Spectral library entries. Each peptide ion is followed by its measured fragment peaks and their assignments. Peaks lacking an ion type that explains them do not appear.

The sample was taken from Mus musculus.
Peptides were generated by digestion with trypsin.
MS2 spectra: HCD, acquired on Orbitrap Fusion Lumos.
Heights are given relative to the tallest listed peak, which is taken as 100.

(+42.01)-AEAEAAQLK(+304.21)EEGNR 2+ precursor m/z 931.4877
1548.842 8 y11
1420.797 35 y10+i
1419.794 21 y10
1348.761 23 y9
1278.719 16 y8+i
1277.714 14 y8
1261.684 14 y8-NH3+i
1260.682 13 y8-NH3
1259.701 16 y8-H2O
1150.662 22 y7+i
1149.659 22 y7
1036.577 22 y6
1019.546 10 y6-NH3
922.978 32 precursor-NH3²⁺
810.441 11 y12²⁺
745.494 6 internal AQLK(+304.21)
710.399 16 y10²⁺
674.881 8 y9²⁺
630.852 7 y8-NH3²⁺
604.270 19 y5
585.251 22 b6
514.216 55 b5
475.226 41 y4
443.179 65 b4
346.184 50 y3
330.129 10 internal EAE
329.156 7 y3-NH3
314.135 100 b3
312.118 7 internal EAE-H2O
305.215 16 cleaved tag
286.140 12 a3
272.138 6 y2-NH3
272.124 12 internal AEA
243.098 94 b2
201.087 23 internal EA
183.077 7 internal EA-H2O
175.119 45 y1
114.055 30 b1
112.087 5 immonium R-NH3
102.055 24 immonium E
Certainty: confident, 99%

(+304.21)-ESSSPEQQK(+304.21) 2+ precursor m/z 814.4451
1177.562 29 b8
1049.507 37 b7
1020.574 56 y6
933.532 86 y5
921.446 49 b6
695.355 94 b4
690.415 31 y3-NH3
677.345 54 b4-H2O
608.321 33 b3
579.380 32 y2
451.320 100 y1
434.259 98 b1
305.215 38 cleaved tag
Certainty: confident, 99%

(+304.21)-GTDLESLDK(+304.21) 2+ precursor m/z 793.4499
1135.581 39 b8
1123.609 11 y7
1020.561 17 b7
1008.590 16 y6
907.469 26 b6
895.497 10 y5
889.458 16 b6-H2O
820.436 33 b5
766.462 33 y4
691.392 21 b4
578.311 100 b3
566.346 24 y2
463.283 15 b2
451.320 89 y1
305.216 39 cleaved tag
102.055 6 immonium E
Certainty: confident, 99%

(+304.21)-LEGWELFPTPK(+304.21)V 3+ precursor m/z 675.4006
1179.646 10 b7
1032.569 49 b6
945.541 8 b11-NH3²⁺
919.484 100 b5
891.491 9 a5
845.541 43 y5
790.438 41 b4
762.445 6 a4
748.489 9 y4
647.442 87 y3
604.363 26 b3
550.390 11 y2
547.343 16 b2
423.275 5 y5²⁺
418.299 56 b1
390.304 13 a1
374.750 5 y4²⁺
324.225 17 y3²⁺
305.215 15 cleaved tag
159.092 10 immonium W
120.081 51 immonium F
102.055 17 immonium E
Certainty: fairly confident, 90%

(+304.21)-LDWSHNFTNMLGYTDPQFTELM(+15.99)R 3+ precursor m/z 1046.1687
1522.754 5 y13-CH4SO
1473.667 3 y12
1409.672 13 y12-CH4SO
1352.648 3 y11-CH4SO
1253.580 2 y10
1204.614 2 b7
1189.587 7 y10-CH4SO
1088.540 5 y9-CH4SO
1057.543 5 b6
1037.511 20 y8
1019.498 2 y8-H2O
973.512 100 y8-CH4SO
943.499 9 b5
925.490 2 b5-H2O
915.504 5 a5
876.460 2 y7-CH4SO
861.428 3 b12²⁺+i
860.923 2 b12²⁺
852.417 2 b12-NH3²⁺
832.417 3 b11²⁺
812.398 3 y6
806.439 35 b4
788.429 11 b4-H2O
778.446 3 a4
775.874 15 b10²⁺
767.363 5 b10-NH3²⁺
766.869 2 b10-H2O²⁺
748.399 5 y6-CH4SO
719.406 13 b3
710.354 27 b9²⁺
701.845 17 b9-NH3²⁺
701.349 15 b9-H2O²⁺
691.411 4 a3
665.329 2 y5
653.333 7 b8²⁺
644.327 21 b8-H2O²⁺
602.808 20 b7²⁺
601.332 4 y5-CH4SO
594.300 2 b7-NH3²⁺
593.803 2 b7-H2O²⁺
533.326 29 b2
529.274 52 b6²⁺
520.268 4 b6-H2O²⁺
500.284 3 y4-CH4SO
472.252 20 b5²⁺
463.247 10 b5-H2O²⁺
418.299 6 b1
390.304 2 a1
373.188 2 internal PQF
371.240 6 y3-CH4SO
363.167 3 internal NFT
345.157 3 internal NFT-H2O
305.214 2 cleaved tag
262.119 3 internal NF
258.156 2 y2-CH4SO
252.109 5 internal HN
234.124 3 internal NF-CO
226.119 6 internal PQ
216.098 2 internal TN
175.119 6 y1
136.076 3 immonium Y
110.071 25 immonium H
Certainty: confident, 99%